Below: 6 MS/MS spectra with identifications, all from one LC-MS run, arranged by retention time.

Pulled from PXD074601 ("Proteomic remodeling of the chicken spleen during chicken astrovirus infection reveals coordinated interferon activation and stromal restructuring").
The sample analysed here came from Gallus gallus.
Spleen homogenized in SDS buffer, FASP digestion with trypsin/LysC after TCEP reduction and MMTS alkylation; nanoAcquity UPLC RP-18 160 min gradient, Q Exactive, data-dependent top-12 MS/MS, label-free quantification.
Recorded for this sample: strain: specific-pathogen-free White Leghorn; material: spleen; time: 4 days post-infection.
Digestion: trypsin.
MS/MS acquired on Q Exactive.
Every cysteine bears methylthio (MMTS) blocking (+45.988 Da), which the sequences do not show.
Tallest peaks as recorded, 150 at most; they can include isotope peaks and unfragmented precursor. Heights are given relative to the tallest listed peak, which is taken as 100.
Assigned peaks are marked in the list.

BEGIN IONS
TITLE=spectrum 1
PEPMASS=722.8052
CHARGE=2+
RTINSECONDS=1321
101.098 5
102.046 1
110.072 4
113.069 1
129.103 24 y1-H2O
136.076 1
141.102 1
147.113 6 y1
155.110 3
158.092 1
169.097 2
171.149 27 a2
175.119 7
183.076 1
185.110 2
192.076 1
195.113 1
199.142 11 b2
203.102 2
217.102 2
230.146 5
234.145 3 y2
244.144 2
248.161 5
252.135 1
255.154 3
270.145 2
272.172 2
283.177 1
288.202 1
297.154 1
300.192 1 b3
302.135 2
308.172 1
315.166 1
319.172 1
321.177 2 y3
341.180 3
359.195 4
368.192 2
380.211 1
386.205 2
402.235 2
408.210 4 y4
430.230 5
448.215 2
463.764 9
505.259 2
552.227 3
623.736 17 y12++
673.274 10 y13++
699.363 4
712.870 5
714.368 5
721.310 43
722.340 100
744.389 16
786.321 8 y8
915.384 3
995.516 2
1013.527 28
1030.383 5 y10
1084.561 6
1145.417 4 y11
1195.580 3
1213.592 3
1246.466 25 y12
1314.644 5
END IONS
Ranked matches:
- VVTDDEPGSDSSSK with a sodium ion in place of a proton (+21.982 Da); the site is not settled (0.90)
Neutral mass: 1443.596 Da

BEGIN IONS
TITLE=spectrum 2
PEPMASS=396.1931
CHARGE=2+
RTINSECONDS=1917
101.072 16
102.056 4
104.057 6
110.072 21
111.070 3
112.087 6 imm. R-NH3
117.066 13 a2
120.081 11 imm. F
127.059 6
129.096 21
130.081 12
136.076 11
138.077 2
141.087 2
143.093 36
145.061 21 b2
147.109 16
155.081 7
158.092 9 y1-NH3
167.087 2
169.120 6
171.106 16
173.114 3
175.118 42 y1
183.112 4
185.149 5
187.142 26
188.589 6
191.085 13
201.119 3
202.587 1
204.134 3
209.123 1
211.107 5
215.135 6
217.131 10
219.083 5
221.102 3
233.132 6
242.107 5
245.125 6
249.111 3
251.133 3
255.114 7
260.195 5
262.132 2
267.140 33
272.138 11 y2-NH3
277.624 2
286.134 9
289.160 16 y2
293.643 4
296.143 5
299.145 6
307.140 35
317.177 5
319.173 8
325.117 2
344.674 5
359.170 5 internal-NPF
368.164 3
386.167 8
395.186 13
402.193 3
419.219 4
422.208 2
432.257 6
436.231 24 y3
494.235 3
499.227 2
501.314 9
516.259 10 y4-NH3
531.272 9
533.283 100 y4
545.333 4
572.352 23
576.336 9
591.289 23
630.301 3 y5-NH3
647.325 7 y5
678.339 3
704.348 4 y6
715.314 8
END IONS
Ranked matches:
- SGNPFNR (0.99)
Modifications: none | Molecular formula: C33H50N12O11 | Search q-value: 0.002 | Neutral mass: 790.372 Da | Residues whose order the peaks leave open: none

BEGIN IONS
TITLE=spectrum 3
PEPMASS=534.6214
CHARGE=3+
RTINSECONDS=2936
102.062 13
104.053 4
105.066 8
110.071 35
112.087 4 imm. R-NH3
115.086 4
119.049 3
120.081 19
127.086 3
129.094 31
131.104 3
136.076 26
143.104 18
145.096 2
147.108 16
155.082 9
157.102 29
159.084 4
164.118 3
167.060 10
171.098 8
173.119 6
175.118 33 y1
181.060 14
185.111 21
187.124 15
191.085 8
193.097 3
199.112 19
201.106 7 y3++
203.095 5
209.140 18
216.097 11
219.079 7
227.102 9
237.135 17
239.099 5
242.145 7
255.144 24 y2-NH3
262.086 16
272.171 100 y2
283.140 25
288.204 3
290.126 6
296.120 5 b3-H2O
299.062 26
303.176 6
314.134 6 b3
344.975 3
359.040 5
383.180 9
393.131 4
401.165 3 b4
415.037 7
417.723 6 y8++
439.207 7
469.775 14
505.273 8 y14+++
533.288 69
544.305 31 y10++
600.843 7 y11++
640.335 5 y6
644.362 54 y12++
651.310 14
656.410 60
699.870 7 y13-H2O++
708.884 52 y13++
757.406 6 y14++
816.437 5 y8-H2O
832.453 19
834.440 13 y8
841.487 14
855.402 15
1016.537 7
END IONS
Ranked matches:
- SPESIPRPPPAAEPR as its M+1 isotope (0.99)
Modifications: none | Molecular formula: C70H113N21O22 | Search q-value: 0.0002 | Neutral mass: 1600.842 Da (M+1 peak) | Residues whose order the peaks leave open: P6-R7, P10-A12

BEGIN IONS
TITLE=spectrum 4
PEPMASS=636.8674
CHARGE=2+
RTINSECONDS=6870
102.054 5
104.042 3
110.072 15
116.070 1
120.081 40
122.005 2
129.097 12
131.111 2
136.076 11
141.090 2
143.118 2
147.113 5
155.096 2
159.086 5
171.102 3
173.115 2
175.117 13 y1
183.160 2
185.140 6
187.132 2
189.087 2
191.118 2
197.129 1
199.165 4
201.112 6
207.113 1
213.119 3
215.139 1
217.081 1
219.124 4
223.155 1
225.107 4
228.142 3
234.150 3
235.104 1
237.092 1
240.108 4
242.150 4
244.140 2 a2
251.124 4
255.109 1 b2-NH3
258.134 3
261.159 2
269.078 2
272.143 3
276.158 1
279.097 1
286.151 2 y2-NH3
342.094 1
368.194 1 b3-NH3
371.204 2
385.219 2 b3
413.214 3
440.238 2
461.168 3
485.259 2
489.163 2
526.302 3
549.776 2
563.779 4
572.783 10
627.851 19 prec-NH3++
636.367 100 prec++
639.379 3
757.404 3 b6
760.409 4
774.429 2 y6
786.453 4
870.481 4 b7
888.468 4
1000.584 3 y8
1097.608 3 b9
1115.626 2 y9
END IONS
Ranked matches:
- RDLIQMLVQR as its M+1 isotope (0.99)
Modifications: none | Molecular formula: C54H98N18O15S | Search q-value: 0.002 | Neutral mass: 1271.720 Da (M+1 peak) | Residues whose order the peaks leave open: Q5-M6, V8-Q9

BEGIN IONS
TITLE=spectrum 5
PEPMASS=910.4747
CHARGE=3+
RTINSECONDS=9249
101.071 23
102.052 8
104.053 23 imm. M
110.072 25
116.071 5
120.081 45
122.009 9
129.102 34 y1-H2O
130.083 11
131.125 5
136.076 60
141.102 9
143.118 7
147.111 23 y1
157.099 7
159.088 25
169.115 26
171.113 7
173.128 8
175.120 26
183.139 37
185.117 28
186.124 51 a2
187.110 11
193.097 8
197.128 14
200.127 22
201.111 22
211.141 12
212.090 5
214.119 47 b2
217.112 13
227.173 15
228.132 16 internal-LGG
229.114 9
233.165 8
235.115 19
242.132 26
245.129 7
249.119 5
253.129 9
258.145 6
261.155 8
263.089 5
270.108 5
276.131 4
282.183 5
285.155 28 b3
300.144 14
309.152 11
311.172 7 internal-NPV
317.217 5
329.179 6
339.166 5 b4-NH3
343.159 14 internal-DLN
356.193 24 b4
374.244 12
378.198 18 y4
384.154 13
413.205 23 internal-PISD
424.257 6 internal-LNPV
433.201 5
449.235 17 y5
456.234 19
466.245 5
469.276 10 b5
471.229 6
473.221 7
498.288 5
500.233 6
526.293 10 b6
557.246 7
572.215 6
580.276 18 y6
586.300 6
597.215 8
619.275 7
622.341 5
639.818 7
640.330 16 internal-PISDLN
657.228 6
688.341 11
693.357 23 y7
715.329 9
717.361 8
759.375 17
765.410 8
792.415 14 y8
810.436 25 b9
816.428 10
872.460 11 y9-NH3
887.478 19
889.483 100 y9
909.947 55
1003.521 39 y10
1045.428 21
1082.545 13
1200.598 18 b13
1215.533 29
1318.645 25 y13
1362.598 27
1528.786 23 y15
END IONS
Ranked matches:
- NVAALGGNIMTASPISDLNPVLMASGSK as its M+1 isotope (0.99)
Modifications: none | Molecular formula: C116H198N32O39S2 | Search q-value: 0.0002 | Neutral mass: 2728.402 Da (M+1 peak) | Residues whose order the peaks leave open: N1-V2, G7-I9, M10-S13, P14-I15, S16-L18, S25-S27

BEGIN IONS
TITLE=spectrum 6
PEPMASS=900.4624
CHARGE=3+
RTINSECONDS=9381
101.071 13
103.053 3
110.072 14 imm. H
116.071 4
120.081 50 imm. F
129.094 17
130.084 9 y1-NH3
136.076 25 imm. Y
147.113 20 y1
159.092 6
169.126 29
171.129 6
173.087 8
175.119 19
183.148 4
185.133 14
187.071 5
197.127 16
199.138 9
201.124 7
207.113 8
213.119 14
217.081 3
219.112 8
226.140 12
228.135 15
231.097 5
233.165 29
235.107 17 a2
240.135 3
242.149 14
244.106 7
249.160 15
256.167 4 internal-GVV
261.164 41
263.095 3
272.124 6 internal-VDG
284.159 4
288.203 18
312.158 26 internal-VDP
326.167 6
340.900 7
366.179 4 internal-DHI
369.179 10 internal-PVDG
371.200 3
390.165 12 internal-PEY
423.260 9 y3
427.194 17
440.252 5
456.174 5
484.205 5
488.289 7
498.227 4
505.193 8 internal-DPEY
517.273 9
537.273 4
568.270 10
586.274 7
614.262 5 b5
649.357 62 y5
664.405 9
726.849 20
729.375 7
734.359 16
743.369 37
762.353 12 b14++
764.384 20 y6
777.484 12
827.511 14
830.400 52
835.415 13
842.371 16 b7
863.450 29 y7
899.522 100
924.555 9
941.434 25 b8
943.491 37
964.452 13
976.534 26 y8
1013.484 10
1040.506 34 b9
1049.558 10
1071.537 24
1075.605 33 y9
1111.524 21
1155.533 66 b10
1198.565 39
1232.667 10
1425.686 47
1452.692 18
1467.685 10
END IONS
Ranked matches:
- DFVDHIDVVDPVDGVVLVDPEYLK as its M+2 isotope (0.99)
Modifications: none | Molecular formula: C124H189N27O40 | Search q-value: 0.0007 | Neutral mass: 2698.365 Da (M+2 peak) | Residues whose order the peaks leave open: D1-H5, I6-D7, P11-G14, P20-E21, Y22-L23